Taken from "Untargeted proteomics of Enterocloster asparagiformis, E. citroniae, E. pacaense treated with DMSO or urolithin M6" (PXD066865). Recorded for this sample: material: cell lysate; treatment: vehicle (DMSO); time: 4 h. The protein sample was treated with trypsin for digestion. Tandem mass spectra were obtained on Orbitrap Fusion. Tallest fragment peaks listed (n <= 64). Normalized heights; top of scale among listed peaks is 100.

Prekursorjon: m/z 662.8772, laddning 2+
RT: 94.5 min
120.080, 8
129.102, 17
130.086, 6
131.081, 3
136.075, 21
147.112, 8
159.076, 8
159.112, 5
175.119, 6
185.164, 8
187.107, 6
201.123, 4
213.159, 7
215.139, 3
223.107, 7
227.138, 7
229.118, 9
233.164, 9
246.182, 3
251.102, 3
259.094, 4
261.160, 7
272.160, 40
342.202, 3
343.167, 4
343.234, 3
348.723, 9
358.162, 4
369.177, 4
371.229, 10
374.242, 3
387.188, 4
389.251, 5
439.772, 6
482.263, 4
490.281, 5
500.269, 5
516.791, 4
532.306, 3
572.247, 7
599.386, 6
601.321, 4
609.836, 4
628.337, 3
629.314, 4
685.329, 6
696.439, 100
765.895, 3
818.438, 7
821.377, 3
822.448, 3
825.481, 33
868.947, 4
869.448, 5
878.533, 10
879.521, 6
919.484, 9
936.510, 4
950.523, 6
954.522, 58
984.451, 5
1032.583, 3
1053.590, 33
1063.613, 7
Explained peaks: y1 (175.119); y3 (389.251); y5 (599.386); y6 (696.439); y6++ (348.723); y7 (825.481); y8 (954.522); y9 (1053.590); b2 (159.076); b3 (272.160); b4 (371.229); b5 (500.269); b6 (629.314); b9 (936.510); b5-H2O (482.263); a2 (131.081); a4 (343.234); a6 (601.321); int IV-CO (185.164); int VE-CO (201.123); int IV (213.159); int IT (215.139); int VE (229.118); int EE (259.094); int IVE (342.202); int VEE (358.162)
Ranking:
1. SAIVEEPPITLR: 0.99
Elemental formula: C59H101N15O19
Theoretical neutral mass: 1323.7398 Da
Intensity explained: 62%
From protein: DNA mismatch repair protein MutS (CLOSTASPAR_02863, C0D0S6)
Protein positions: 407-418
Order taken from the database: S1-A2, P8-I9, T10-L11